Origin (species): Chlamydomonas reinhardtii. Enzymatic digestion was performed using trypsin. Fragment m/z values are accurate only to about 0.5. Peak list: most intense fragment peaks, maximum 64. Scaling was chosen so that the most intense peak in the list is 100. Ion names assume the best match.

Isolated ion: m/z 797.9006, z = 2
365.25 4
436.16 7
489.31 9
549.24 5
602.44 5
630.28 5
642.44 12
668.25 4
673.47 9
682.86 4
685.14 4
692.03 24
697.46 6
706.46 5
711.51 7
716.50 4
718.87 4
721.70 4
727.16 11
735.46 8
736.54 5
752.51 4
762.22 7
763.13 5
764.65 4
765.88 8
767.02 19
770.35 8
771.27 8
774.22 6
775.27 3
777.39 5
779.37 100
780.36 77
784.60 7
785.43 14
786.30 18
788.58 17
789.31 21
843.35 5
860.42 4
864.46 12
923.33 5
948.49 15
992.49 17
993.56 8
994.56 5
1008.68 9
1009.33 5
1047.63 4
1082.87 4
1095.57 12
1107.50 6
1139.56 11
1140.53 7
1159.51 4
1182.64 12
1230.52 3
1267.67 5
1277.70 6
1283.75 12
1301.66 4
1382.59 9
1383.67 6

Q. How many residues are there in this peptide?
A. 15 residues long.

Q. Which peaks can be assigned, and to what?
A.
ion	m/z
y3 +AFK	365.25
y4 +A	436.16
y5 +L	549.24
y6 +W	735.46
y7 +E	864.46
y9 +GA	992.49
y10 +M(ox)	1139.56
y12 +GA	1267.67
y13 +D	1382.59
y13^2	692.03
b9	860.42
b11 +WL	1159.51
b12 +A	1230.52
b13 +A	1301.66
b13-18	1283.75
y6 M+1	736.54
y9 M+1	993.56
y10 M+1	1140.53
y13 M+1	1383.67

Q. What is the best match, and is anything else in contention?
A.
- VIDGAM(ox)GAEWLAAFK (confidence 99%)

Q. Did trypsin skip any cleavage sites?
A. None present.

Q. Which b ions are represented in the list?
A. b9, b11, b12 and b13.

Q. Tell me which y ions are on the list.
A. y3, y4, y5, y6, y7, y9, y10, y12 and y13.

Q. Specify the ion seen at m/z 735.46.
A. The peak at m/z 735.46 is assigned to y6, which represents the last 6 residues (WLAAFK), charge 1+.